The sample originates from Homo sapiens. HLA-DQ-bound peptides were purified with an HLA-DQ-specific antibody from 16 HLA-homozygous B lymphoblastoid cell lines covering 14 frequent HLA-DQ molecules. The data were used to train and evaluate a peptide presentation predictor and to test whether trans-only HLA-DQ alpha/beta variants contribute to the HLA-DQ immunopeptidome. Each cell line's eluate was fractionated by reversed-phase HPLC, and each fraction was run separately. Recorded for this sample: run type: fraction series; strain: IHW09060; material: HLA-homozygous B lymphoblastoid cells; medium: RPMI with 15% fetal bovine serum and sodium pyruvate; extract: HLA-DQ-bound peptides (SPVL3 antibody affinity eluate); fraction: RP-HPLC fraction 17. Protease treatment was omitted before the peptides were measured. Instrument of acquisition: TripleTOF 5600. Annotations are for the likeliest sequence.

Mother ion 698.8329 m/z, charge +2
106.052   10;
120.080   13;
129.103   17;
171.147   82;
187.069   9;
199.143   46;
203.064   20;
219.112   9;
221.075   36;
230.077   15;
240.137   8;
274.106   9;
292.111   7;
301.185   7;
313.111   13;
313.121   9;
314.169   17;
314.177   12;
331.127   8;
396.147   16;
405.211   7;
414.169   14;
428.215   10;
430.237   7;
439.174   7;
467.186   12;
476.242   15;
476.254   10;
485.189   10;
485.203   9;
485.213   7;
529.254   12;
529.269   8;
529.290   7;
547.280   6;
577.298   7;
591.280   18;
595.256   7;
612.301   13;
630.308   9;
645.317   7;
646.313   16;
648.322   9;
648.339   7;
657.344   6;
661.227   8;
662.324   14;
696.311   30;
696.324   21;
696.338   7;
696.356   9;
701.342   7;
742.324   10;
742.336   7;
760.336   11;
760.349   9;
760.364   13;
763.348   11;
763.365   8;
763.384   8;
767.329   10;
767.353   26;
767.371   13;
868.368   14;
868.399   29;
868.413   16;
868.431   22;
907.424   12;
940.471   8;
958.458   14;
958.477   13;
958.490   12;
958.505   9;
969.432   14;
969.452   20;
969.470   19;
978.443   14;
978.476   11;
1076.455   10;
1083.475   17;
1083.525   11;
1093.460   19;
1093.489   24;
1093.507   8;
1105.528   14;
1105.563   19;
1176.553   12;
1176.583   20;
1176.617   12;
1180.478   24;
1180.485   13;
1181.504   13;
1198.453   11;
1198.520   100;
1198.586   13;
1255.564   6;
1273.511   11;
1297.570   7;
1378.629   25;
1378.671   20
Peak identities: 106.052 (y1 +S); 221.075 (y2 +D); 292.111 (y3 +A); 439.174 (y4 +F); 696.324 (y6 +KE); 767.353 (y7 +A); 868.399 (y8 +T); 969.452 (y9 +T); 485.213 (y9^2+); 1083.475 (y10 +N); 1198.520 (y11 +D); 1297.570 (y12 +V); 199.143 (b2 +VV); 314.169 (b3 +D); 428.215 (b4 +N); 529.269 (b5 +T); 630.308 (b6 +T); 701.342 (b7 +A); 958.490 (b9 +KE); 1105.563 (b10 +F); 1176.583 (b11 +A); 646.313 (b12^2+ +D); 203.064 (y2-H2O); 274.106 (y3-H2O); 1180.485 (y11-H2O); 1181.504 (y11-NH3); 612.301 (b6-H2O); 940.471 (b9-H2O); 171.147 (a2); 187.069 (internal AD); 219.112 (internal FA); 230.077 (internal DN); 301.185 (internal TAK); 313.111 (internal DNT-H2O); 331.127 (internal DNT); 405.211 (internal KEF); 476.242 (internal AKEF); 120.080 (imm. F)
Top candidate: VVDNTTAKEFADS (99%)
PTMs: none
Calculated monoisotopic mass: 1395.6518 Da
Bonds covered: 11 of 12
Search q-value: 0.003
Observed mass: 1395.651 Da
Order not fixed by the main ion series: K8-E9